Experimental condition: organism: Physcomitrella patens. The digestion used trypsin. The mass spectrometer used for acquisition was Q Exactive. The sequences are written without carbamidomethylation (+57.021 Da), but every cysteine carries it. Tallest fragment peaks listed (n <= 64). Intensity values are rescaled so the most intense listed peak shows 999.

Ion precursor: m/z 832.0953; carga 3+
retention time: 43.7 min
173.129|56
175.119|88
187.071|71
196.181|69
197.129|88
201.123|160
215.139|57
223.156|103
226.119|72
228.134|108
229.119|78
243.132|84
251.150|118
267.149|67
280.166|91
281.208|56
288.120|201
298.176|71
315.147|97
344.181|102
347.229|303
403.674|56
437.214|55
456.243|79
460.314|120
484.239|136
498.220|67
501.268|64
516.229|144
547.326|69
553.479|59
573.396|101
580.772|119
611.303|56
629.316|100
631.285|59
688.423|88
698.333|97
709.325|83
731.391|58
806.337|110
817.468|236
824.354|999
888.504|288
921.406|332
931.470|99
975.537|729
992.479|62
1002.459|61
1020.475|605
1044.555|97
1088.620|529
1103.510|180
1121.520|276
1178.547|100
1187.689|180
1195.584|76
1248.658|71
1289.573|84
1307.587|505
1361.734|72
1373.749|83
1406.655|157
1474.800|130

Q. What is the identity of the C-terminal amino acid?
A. Lysine (K).

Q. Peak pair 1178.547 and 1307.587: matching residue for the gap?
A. They sit 129.040 apart, and that matches glutamate (E) (residue mass 129.043).

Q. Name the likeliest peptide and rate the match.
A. HIADNGTDPVTGEVLSAEDLISIK [99%]

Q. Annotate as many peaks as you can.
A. y3 (347.229) | y4 (460.314) | y5 (573.396) | y6 (688.423) | y7 (817.468) | y8 (888.504) | y9 (975.537) | y10 (1088.620) | y11 (1187.689) | y13 (1373.749) | y14 (1474.800) | b2 (251.150) | b4 (437.214) | b7 (709.325) | b8 (824.354) | b9 (921.406) | b10 (1020.475) | b11 (1121.520) | b12 (1178.547) | b13 (1307.587) | b14 (1406.655) | b8-H2O (806.337) | b8-H2O^2 (403.674) | b10-H2O (1002.459) | b11-H2O (1103.510) | b12-H2O^2 (580.772) | b13-H2O (1289.573) | a2 (223.156) | a10 (992.479) | int. VT-CO (173.129) | int. AD (187.071) | int. PV (197.129) | int. VT (201.123) | int. EV (229.119) | int. PVT-H2O (280.166) | int. TGE (288.120) | int. PVT (298.176) | int. PVTGE (484.239)